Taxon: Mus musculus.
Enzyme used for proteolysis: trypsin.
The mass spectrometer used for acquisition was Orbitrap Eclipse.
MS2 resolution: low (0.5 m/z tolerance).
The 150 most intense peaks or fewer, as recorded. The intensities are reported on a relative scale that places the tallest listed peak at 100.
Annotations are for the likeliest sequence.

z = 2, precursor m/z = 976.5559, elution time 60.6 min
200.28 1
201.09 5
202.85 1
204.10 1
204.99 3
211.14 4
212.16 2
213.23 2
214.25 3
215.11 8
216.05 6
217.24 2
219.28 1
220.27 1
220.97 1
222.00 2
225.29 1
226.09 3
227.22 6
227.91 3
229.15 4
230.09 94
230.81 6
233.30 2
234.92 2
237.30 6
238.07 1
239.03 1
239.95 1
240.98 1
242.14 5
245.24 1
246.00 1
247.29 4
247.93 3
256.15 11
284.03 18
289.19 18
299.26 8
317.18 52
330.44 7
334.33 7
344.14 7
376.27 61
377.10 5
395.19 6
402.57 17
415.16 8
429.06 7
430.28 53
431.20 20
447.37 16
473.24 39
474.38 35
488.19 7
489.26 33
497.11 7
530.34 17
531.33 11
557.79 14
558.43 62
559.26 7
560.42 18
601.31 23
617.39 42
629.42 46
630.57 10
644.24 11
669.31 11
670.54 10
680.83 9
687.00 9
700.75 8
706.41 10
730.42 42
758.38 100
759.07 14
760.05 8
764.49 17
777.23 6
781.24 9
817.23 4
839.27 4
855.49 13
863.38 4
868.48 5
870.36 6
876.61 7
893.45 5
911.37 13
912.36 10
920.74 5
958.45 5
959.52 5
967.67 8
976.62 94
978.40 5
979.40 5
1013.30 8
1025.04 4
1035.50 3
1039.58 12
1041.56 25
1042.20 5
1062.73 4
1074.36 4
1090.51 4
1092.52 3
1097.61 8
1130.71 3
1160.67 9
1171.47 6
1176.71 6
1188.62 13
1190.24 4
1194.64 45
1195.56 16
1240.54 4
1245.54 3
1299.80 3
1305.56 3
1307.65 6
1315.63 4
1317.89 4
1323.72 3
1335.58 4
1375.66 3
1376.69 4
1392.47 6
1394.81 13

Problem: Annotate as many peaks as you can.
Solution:
376.27: y1
489.26: y2
560.42: y3
617.39: y4
764.49: y5
1097.61: y7
1194.64: y8
1323.72: y9
1394.81: y10
317.18: b1
430.28: b2
558.43: b3
629.42: b4
758.38: b5
855.49: b6
1041.56: b7
1188.62: b8
1176.71: y8-H2O
1376.69: y10-H2O
1375.66: b10-NH3
289.19: a1
530.34: a3
601.31: a4
730.42: a5
1160.67: a8
1307.65: a9
377.10: y1 M+1
431.20: b2 M+1
559.26: b3 M+1
630.57: b4 M+1
1195.56: y8 M+1

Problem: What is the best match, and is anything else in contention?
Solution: (tmt)-SLQAEPWFFGAIK(tmt)
Match confidence: 99%

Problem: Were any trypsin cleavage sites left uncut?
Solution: No site was missed.